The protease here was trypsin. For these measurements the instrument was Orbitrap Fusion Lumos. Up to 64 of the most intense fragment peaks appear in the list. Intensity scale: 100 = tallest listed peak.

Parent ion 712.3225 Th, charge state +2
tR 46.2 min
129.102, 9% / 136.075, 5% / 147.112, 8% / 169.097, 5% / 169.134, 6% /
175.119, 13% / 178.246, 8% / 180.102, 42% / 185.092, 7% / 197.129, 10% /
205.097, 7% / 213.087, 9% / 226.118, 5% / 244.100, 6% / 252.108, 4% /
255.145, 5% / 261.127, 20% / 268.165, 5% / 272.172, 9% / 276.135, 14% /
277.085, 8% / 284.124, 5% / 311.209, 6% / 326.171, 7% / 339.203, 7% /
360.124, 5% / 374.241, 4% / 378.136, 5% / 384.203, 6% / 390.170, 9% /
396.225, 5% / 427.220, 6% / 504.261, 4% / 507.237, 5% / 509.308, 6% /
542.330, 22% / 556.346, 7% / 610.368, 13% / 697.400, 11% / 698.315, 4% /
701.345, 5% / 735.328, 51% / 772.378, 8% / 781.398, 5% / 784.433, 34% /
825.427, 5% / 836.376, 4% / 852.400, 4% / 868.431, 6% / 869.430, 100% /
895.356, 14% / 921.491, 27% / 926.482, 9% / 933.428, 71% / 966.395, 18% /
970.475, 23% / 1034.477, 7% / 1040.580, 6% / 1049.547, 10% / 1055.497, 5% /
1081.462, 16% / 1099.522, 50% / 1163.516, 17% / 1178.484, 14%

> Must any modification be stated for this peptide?
Yes. Modification list: oxidation on M2 and oxidation on M8.

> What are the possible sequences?
#1 LM[+15.9949]ETPANM[+15.9949]MTPR (95%)

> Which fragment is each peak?
y(8)-CH4SO (869.430); y(8) (933.428); y(10)-CH4SO (1099.522); y(9)-CH4SO (970.475); b(2) (261.127); y(10) (1163.516); y(1) (175.119); b(2)-CH4SO (197.129); b(3) (390.170); y(2) (272.172); y(7)-CH4SO (772.378); b(3)-CH4SO (326.171); y(9) (1034.477); b(4)-CH4SO (427.220); y(2)-NH3 (255.145); y(4) (504.261); y(7) (836.376)

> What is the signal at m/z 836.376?
mz=836.376; ion=y(7); description=the last 7 residues (ANMMTPR), charge 1+

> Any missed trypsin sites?
Zero.

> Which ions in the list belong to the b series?
b2 and b3.